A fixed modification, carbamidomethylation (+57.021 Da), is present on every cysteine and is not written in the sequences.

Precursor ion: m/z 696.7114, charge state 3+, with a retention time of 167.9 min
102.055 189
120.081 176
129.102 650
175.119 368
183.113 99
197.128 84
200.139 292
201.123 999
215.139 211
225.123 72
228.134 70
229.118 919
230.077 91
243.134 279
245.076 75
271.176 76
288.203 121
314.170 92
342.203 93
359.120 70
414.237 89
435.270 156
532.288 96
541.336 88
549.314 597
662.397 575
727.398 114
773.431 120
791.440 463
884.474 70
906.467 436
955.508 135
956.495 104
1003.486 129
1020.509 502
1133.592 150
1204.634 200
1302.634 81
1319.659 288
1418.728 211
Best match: VELEAKVDALNDEINFLR
Certainty: 90%
Also possible: nothing close
PTMs: none | Calculated mass: 2087.0899 Da | Explained intensity: 88% | Bonds covered: 14 of 17
Fragment assignments:
102.055 189 immonium E
120.081 176 immonium F
129.102 650 unassigned
175.119 368 y1
183.113 99 unassigned
197.128 84 unassigned
200.139 292 internal AK
201.123 999 a2
215.139 211 internal EL-28
225.123 72 internal EL-18
228.134 70 internal LN
229.118 919 b2
230.077 91 internal ND
243.134 279 internal EL
245.076 75 internal DE
271.176 76 y2-17
288.203 121 y2
314.170 92 internal LEA
342.203 93 b3
359.120 70 internal NDE
414.237 89 internal AKVD
435.270 156 y3
532.288 96 y4-17
541.336 88 unassigned
549.314 597 y4
662.397 575 y5
727.398 114 unassigned
773.431 120 y6-18
791.440 463 y6
884.474 70 b8
906.467 436 y7
955.508 135 b9
956.495 104 unassigned
1003.486 129 y8-17
1020.509 502 y8
1133.592 150 y9
1204.634 200 y10
1302.634 81 y11-17
1319.659 288 y11
1418.728 211 y12

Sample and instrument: Sample origin: Homo sapiens. The protein sample was treated with trypsin for digestion. Fragment ions were generated by HCD.